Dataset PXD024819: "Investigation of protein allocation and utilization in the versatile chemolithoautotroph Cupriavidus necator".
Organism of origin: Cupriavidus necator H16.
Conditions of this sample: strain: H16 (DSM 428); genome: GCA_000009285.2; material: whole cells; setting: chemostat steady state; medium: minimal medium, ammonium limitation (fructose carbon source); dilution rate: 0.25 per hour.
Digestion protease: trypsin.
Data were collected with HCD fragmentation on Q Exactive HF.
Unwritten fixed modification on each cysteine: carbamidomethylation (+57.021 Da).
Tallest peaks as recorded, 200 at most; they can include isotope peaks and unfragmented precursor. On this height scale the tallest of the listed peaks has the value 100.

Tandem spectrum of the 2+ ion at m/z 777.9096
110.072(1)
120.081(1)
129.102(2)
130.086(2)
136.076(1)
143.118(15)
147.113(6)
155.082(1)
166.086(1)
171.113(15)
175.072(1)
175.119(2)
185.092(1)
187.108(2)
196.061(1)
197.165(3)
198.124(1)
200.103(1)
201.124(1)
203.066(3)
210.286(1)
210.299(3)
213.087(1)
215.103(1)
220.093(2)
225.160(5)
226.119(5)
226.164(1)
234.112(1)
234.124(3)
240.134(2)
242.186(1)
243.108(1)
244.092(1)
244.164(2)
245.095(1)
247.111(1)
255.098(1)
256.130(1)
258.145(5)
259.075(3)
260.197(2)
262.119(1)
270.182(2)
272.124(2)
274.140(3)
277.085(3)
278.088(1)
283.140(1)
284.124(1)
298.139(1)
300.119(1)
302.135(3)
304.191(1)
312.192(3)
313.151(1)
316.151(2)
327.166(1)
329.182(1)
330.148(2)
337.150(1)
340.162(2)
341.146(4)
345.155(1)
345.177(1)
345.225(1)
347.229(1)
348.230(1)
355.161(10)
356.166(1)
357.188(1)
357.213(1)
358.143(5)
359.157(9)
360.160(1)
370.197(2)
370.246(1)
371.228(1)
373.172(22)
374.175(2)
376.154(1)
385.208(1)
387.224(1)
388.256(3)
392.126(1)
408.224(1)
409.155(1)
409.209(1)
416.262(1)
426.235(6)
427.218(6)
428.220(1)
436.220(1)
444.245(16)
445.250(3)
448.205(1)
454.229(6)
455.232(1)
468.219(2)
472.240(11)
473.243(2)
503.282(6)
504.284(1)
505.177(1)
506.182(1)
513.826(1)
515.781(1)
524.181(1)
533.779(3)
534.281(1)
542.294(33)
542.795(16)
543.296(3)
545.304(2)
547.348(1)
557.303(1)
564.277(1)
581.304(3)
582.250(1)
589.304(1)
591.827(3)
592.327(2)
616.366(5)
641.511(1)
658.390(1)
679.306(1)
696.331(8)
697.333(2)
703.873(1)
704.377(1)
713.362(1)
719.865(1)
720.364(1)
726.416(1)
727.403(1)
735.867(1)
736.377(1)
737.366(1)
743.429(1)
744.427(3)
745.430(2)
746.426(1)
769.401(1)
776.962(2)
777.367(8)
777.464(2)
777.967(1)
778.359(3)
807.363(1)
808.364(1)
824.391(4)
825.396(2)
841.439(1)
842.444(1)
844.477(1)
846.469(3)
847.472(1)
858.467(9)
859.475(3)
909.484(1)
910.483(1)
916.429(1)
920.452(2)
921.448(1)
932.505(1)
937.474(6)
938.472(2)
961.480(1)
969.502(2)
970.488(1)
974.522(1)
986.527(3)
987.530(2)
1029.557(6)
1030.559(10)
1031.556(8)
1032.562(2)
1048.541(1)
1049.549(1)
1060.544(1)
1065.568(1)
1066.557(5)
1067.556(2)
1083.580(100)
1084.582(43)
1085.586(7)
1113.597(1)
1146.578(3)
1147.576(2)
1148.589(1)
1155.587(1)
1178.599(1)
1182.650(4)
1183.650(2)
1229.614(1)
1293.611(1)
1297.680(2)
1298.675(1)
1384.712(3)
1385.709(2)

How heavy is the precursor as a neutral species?
M = (m/z − 1.00728) × 2 = 1553.805 Da.

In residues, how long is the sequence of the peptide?
It has 14 residues.

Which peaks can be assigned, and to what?
ion	m/z
y1+	147.113
y2+	260.197
y3+	388.256
y4+	503.282
y5+	616.366
y6+	744.427
y7+	858.467
y8+	986.527
y9+	1083.580
y9++	542.294
y10+	1182.650
y10++	591.827
y11+	1297.680
y12+	1384.712
b2+	171.113
b3+	258.145
b4+	373.172
b5+	472.240
y1-H2O+	129.102
y1-NH3+	130.086
y2-H2O+	242.186
y3-H2O+	370.246
y3-NH3+	371.228
y6-H2O+	726.416
y6-NH3+	727.403
y7-NH3+	841.439
y8-NH3+	969.502
y9-H2O+	1065.568
y9-NH3+	1066.557
y9-NH3++	533.779
b3-H2O+	240.134
b4-H2O+	355.161
b5-H2O+	454.229
a2+	143.118
a4+	345.177
a5+	444.245
precursor-NH3++	769.401
int SD-CO	175.072
int DV-CO	187.108
int PQ-CO	198.124
int LS	201.124
int SD	203.066
int DV	215.103
int PQ	226.119
int QN	243.108
int DQ	244.092
int SDV-H2O	284.124
int LSD-H2O	298.139
int SDV	302.135
int LSD	316.151
int PQN	340.162
int PQNQ	468.219
int PQNQL	581.304
int PQNQLD	696.331
b4-H2O+ isotope	356.166
b4+ isotope	374.175
a5+ isotope	445.250
b5-H2O+ isotope	455.232
b5+ isotope	473.243
y4+ isotope	504.284
y9-NH3++ isotope	534.281
y9++ isotope	542.795
y9++ 2nd isotope	543.296
y10++ isotope	592.327
int PQNQLD isotope	697.333
y6+ isotope	745.430
y7-NH3+ isotope	842.444
y7+ isotope	859.475
y8+ isotope	987.530
y9-NH3+ isotope	1067.556
y9+ isotope	1084.582
y9+ 2nd isotope	1085.586
y10+ isotope	1183.650
y11+ isotope	1298.675
y12+ isotope	1385.709

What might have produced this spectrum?
#1 GLSDVPQNQLDQIK, 99%
Likely also present: EM[Oxidation]VM[Oxidation]PGDNVSITVK/2 at m/z 776.37, with b2+ 277.085, y3+ 347.229, b3+ 376.154, y5+ 547.348, y9+ 932.505, y10+ 1029.557